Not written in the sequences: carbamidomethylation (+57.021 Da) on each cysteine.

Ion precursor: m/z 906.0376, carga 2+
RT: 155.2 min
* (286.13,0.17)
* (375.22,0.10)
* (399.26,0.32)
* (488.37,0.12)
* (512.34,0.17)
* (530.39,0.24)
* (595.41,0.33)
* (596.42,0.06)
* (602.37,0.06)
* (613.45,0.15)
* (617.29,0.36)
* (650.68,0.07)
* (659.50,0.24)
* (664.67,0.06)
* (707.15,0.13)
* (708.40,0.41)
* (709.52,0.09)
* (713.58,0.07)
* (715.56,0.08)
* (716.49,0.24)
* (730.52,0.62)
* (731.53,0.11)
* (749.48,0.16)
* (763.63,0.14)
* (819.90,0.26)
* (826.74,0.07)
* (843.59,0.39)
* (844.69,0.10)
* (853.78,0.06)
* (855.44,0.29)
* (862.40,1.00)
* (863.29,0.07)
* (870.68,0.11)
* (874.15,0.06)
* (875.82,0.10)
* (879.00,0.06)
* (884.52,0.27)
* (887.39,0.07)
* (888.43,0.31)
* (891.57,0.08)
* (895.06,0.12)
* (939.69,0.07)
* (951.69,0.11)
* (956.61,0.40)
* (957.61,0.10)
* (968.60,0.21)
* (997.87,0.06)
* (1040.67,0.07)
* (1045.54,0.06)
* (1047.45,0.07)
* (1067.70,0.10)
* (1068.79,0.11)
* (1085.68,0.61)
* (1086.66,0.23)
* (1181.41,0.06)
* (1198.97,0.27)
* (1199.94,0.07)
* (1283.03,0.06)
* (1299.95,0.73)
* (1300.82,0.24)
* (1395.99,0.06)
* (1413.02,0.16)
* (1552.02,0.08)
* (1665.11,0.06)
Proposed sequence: (carb)-EILITIELLAENRLK
Probability: 0.90
Matched intensity: 63% | Species: Bacillus subtilis | Precursor neutral mass: 1810.061 Da
Matched peaks: 286.13: b2; 399.26: b3; 512.34: b4; 530.39: y4; 595.41: b5-H2O; 596.42: b5-H2O M+1; 613.45: b5; 650.68: y11^2+; 659.50: y5; 707.15: y12^2+; 708.40: b6-H2O; 709.52: b6-H2O M+1; 713.58: y6-NH3; 730.52: y6; 731.53: y6 M+1; 763.63: y13^2+; 843.59: y7; 844.69: y7 M+1; 855.44: b7; 939.69: y8-NH3; 956.61: y8; 957.61: y8 M+1; 968.60: b8; 1067.70: y9-H2O; 1068.79: y9-NH3; 1085.68: y9; 1086.66: y9 M+1; 1198.97: y10; 1199.94: y10 M+1; 1299.95: y11; 1300.82: y11 M+1; 1413.02: y12; 1552.02: b13; 1665.11: b14

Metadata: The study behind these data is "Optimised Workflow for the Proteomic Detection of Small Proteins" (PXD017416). Source species: Bacillus subtilis subsp. subtilis str. 168. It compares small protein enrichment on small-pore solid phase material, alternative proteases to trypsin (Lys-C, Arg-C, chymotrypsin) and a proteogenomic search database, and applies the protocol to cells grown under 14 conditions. Recorded for this sample: strain: 168 trp+; material: cells; extract: Lys-C digest; method: LTQ Orbitrap Elite, CID. The peptides result from digestion with trypsin. Tandem mass spectra were obtained by CID. Fragment m/z values are accurate only to about 0.5.